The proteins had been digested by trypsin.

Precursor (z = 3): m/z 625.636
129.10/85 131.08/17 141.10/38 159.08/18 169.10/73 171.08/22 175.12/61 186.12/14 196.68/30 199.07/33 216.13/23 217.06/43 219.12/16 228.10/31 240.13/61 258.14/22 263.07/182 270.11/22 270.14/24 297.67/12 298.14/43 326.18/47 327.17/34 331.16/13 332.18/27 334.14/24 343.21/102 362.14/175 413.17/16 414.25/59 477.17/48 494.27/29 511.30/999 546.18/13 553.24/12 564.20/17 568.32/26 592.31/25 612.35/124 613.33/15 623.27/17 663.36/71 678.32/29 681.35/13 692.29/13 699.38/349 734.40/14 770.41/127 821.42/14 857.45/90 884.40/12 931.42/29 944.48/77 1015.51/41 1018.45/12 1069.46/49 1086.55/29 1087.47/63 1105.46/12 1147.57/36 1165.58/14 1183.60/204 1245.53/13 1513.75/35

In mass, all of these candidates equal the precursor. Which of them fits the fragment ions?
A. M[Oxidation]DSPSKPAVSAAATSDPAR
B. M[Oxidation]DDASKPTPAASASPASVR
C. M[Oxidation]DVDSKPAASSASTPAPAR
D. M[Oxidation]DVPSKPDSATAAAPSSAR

Candidate C: M[Oxidation]DVDSKPAASSASTPAPAR.

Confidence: 99%
Peak assignments: 131.08 -> int AS-28, 141.10 -> int PA-28, 159.08 -> int AS, 169.10 -> int PA, 175.12 -> y1, 199.07 -> b2-64, 216.13 -> int SK, 240.13 -> int PAA, 263.07 -> b2, 270.14 -> int TPA, 297.67 -> y6-18^2+, 298.14 -> b3-64, 326.18 -> y3-17, 327.17 -> int PAAS, 331.16 -> int DSK, 334.14 -> a3, 343.21 -> y3, 362.14 -> b3, 413.17 -> b4-64, 414.25 -> y4, 477.17 -> b4, 494.27 -> y5-17, 511.30 -> y5, 546.18 -> b5-18, 553.24 -> b11^2+, 564.20 -> b5, 592.31 -> y13^2+, 612.35 -> y6, 623.27 -> b13-18^2+, 692.29 -> b6, 699.38 -> y7, 770.41 -> y8, 857.45 -> y9, 931.42 -> b9, 944.48 -> y10, 1015.51 -> y11, 1018.45 -> b10, 1086.55 -> y12, 1087.47 -> b11-18, 1165.58 -> y13-18, 1183.60 -> y13, 1245.53 -> b13-18, 1513.75 -> y16